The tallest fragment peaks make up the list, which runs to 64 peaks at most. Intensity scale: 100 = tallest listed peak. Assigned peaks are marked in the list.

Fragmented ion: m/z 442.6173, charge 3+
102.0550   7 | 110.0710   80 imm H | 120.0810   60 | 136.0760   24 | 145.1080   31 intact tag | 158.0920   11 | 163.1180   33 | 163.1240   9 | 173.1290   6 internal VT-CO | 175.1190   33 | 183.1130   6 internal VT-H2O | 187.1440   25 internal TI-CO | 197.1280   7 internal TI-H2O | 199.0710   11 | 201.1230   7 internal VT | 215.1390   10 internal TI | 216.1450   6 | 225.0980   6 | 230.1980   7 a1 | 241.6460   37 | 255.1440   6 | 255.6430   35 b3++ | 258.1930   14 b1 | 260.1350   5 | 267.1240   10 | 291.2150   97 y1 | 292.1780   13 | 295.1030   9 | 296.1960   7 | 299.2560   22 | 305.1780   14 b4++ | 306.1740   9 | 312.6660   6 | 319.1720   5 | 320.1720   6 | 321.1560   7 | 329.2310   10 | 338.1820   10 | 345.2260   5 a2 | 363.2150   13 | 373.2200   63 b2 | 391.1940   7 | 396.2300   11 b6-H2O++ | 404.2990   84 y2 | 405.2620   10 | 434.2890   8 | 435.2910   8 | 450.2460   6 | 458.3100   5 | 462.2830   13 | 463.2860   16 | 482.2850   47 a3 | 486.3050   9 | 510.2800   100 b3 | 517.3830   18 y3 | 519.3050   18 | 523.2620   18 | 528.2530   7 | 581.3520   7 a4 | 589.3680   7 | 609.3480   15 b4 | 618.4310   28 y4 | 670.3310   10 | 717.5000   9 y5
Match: [+144.1021]-LDHVVTIIK[+144.1021] (99%)
Modifications: an iTRAQ 4-plex tag on the N-terminus and an iTRAQ 4-plex tag on K9; Elemental formula: C56[13C]6H108N14[15N]2O15; Calculated mass: 1324.8322 Da; Precursor mass error: -1.6 ppm; Matched intensity: 58%; Backbone bonds with an ion: 8 of 8; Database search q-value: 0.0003; Protein: Protein arginine N-methyltransferase 1 (Prmt1, Q9JIF0); Location: 135-143; Precursor neutral mass: 1324.830 Da; Residues whose order the peaks leave open: none

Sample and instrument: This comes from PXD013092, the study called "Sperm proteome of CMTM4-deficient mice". This sample is of Mus musculus origin. Sample conditions: material: sperm; itraq mix: Cmtm4 knockout and wild type. Digestion of the proteins employed trypsin. Instrument of acquisition: Q Exactive.